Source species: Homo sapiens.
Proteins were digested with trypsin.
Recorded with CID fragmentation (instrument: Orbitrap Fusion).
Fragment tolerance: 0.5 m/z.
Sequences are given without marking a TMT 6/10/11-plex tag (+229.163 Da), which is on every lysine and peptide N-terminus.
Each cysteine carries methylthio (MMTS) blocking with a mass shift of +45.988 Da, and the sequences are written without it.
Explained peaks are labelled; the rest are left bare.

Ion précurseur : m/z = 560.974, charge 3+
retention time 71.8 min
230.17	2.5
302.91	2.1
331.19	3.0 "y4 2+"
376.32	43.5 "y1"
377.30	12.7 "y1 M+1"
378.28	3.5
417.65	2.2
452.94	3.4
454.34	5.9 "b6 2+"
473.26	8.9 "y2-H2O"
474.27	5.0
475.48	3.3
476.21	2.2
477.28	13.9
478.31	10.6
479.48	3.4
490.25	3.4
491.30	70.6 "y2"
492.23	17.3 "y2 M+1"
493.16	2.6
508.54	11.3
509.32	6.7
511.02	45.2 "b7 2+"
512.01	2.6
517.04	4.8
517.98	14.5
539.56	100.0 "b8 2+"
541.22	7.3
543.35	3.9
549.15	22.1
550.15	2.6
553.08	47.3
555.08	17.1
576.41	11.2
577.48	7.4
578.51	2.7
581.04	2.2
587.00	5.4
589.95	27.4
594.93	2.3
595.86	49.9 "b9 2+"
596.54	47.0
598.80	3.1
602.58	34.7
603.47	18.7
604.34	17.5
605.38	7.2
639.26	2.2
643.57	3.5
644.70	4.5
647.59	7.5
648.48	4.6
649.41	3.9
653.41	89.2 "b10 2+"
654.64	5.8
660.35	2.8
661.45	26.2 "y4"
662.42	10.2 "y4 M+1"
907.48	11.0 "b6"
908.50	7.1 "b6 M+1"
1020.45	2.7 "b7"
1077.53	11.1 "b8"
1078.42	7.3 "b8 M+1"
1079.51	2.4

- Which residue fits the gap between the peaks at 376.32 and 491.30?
  With a residue mass of 115.03, aspartate (D) matches the gap of 114.98.

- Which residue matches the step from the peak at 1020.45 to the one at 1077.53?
  Spacing 57.08 -> glycine (G), residue mass 57.02.

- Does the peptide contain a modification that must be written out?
  No.

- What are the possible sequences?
  VVQCSDLGLDK (very strong, 99%)

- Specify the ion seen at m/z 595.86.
  m/z 595.86 represents b9 2+, namely the first 9 residues (VVQCSDLGL), charge 2+.

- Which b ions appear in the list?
  b6, b7, b8, b9 and b10.